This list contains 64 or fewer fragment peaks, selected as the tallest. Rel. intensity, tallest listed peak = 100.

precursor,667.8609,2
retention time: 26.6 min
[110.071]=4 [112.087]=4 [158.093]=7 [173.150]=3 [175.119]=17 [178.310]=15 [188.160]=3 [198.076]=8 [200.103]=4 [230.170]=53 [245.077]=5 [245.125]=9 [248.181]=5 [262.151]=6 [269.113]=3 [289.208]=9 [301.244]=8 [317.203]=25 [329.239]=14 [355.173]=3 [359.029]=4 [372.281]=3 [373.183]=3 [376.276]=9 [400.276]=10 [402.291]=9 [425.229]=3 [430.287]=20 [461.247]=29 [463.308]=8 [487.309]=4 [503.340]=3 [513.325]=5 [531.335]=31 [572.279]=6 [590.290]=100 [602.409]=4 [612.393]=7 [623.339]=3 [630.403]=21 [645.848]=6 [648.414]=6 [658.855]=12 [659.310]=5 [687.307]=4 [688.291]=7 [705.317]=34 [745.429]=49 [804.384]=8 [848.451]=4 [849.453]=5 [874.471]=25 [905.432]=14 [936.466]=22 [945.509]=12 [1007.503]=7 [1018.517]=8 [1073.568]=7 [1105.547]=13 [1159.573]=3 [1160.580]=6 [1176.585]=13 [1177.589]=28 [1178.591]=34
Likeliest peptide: (tmt)-SITVN(deam)EAQSR (0.99)
Modified residues: a TMT 6/10/11-plex tag on the N-terminus and deamidation on N5 | Theoretical neutral mass: 1333.7040 Da | Precursor error: +2.4 ppm | Measured neutral mass: 1333.707 Da | Order not fixed by the main ion series: none
Annotation: 175.119: y1, 262.151: y2, 461.247: y4, 590.290: y5, 705.317: y6, 804.384: y7, 905.432: y8, 1018.517: y9, 317.203: b1, 430.287: b2, 531.335: b3, 630.403: b4, 745.429: b5, 874.471: b6, 945.509: b7, 1073.568: b8, 158.093: y1-NH3, 245.125: y2-NH3, 373.183: y3-NH3, 572.279: y5-H2O, 687.307: y6-H2O, 688.291: y6-NH3, 513.325: b3-H2O, 612.393: b4-H2O, 289.208: a1, 402.291: a2, 503.340: a3, 602.409: a4, 658.855: prec-H2O++, 200.103: int(AQ), 245.077: int(N(deam)E), 112.087: immonium R-NH3, 230.170: cleaved tag

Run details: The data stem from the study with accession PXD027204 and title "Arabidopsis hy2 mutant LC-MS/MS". The sample was obtained from Arabidopsis thaliana. Conditions of this sample: strain: Col-4; material: seedlings; genotype: wild type; medium: half-strength Murashige and Skoog, 1% sucrose, agar; fraction: 5. enzyme=trypsin. The mass spectrometer used was Orbitrap Fusion Lumos, with HCD as the fragmentation method.